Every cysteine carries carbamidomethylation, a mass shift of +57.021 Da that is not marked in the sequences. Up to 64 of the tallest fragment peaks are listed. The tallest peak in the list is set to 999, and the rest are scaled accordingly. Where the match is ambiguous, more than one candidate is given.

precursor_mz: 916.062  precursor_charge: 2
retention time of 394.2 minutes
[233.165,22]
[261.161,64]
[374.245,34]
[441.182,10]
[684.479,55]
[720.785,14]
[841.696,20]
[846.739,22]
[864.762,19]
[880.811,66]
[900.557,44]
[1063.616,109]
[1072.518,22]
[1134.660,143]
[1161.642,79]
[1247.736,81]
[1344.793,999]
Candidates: {"FLLLPLAYTDLLAVLR": 0.99}
Modifications: none
Chemical formula: C90H147N19O21
Calculated monoisotopic mass: 1830.1019 Da
Bonds covered: 8 of 15
Protein match: non-specific serine/threonine protein kinase (BN1205_056070, B9QIR6)
Neutral mass: 1830.109 Da
Order taken from the database: F1-L2, T9-D10, L11-R16
Ions assigned:
a2 233.165
b2 261.161
b3 374.245
y6 684.479
y8 900.557
y9 1063.616
y10 1134.660
y11 1247.736
y12 1344.793

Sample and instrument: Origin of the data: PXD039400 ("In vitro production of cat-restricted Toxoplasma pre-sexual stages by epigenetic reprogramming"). Organisms in this study: Homo sapiens and Toxoplasma gondii RH. Recorded for this sample: strain: RH AP2XII-1 mAID / AP2XI-2 mAID; material: infected human foreskin fibroblast cells; genotype: AP2XII-1 and AP2XI-2 conditional double knockdown (auxin-inducible degron); treatment: indole-3-acetic acid (AP2 depletion); time: 48 h; medium: DMEM with 10% fetal bovine serum. The sample was digested using trypsin. The experiment used Q Exactive HF as its mass spectrometer.